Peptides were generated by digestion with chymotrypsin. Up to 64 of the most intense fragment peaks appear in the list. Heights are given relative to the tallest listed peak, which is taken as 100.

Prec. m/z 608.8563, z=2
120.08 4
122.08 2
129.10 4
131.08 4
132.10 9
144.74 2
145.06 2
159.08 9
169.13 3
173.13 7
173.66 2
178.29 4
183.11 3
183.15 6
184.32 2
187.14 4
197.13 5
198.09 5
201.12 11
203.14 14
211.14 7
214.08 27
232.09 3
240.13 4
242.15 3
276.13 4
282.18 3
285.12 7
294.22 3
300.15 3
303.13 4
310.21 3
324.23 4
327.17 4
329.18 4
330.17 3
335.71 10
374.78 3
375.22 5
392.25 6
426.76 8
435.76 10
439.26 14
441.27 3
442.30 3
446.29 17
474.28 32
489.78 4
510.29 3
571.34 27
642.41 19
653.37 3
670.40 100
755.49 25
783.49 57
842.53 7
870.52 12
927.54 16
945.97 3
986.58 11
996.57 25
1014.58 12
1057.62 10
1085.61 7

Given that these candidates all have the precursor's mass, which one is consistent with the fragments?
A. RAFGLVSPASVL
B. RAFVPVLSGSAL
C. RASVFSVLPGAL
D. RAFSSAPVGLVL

The answer is B. Totals of matched b and y ions: 3 for A, 14 for B, 4 for C and 3 for D.

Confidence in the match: 99%
Fragment ions:
132.10: y1 +L
203.14: y2 +A
375.22: b3 +RAF
474.28: b4 +V
571.34: b5 +P
670.40: b6 +V
335.71: b6++
783.49: b7 +L
392.25: b7++
870.52: b8 +S
435.76: b8++
927.54: b9 +G
1014.58: b10 +S
1085.61: b11 +A
329.18: y4-H2O
653.37: b6-NH3
426.76: b8-H2O++
996.57: b10-H2O
446.29: a4
642.41: a6
755.49: a7
842.53: a8
986.58: a10
1057.62: a11
131.08: internal-SA-CO
145.06: internal-SG
159.08: internal-SA
169.13: internal-VP-CO
173.13: internal-LS-CO
183.11: internal-LS-H2O
197.13: internal-VP
201.12: internal-LS
214.08: internal-SGS-H2O
232.09: internal-SGS
303.13: internal-SGSA
310.21: internal-PVL
120.08: immonium F